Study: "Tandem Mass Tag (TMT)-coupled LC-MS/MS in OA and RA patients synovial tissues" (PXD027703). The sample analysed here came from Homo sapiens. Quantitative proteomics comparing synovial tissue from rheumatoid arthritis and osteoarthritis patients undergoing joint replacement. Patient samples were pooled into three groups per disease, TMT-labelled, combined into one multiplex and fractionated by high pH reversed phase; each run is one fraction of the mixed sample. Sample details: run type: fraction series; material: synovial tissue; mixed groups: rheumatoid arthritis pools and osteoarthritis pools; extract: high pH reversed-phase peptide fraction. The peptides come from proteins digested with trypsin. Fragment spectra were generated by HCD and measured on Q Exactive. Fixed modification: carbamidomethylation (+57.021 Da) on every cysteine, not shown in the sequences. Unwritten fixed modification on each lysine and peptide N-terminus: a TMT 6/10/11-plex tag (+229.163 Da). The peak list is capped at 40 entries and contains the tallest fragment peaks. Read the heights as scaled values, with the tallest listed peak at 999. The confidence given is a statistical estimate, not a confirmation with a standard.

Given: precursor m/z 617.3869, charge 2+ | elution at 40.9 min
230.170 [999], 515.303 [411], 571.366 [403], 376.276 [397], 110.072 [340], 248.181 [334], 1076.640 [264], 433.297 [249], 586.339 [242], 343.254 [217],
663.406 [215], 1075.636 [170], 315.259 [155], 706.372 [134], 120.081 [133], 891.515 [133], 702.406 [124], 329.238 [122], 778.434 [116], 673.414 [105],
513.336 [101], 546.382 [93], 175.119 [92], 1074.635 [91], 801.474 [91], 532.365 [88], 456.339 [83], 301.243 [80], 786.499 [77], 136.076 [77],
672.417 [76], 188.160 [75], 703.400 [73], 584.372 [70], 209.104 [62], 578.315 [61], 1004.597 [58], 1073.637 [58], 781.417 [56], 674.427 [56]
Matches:
* LLDMVGK 99%
Matched intensity: 48% | Protein's organism: Homo sapiens | Order not shown by the fragments: none
What each peak is: [(376.276, "y1"), (433.297, "y2"), (532.365, "y3"), (663.406, "y4"), (778.434, "y5"), (891.515, "y6"), (343.254, "b1"), (456.339, "b2"), (571.366, "b3"), (702.406, "b4"), (801.474, "b5"), (315.259, "a1"), (230.170, "whole tag")]